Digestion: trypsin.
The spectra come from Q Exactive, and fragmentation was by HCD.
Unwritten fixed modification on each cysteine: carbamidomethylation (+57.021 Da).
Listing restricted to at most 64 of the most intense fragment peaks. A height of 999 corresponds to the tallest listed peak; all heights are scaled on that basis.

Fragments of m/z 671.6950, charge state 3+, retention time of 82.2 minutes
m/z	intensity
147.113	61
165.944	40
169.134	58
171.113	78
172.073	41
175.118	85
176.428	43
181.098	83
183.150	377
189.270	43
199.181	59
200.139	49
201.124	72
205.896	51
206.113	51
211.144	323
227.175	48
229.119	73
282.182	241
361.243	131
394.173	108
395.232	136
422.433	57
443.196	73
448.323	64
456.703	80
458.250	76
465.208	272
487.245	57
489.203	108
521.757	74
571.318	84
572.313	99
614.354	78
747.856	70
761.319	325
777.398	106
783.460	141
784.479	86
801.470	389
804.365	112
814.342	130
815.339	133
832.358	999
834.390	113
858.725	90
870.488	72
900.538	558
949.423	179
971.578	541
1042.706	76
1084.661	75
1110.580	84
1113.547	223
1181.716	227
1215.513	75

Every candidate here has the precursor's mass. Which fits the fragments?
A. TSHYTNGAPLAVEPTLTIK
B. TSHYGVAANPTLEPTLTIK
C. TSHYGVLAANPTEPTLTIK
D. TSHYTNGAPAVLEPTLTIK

Answer A: TSHYTNGAPLAVEPTLTIK.

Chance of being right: 0.99
Annotation: 147.11 (y1 +K), 361.24 (y3 +TI), 801.47 (y7), 900.54 (y8 +V), 971.58 (y9 +A), 1084.66 (y10 +L), 1181.72 (y11 +P), 489.20 (b4), 761.32 (b7 +TNG), 832.36 (b8 +A), 465.21 (b9^2 +P), 521.76 (b10^2 +L), 1113.55 (b11 +A), 783.46 (y7-H2O), 814.34 (b8-H2O), 815.34 (b8-NH3), 456.70 (b9-NH3^2), 804.37 (a8), 171.11 (internal AV), 172.07 (internal NG), 183.15 (internal PL-CO), 201.12 (internal VE-CO), 211.14 (internal PL), 229.12 (internal VE), 282.18 (internal APL)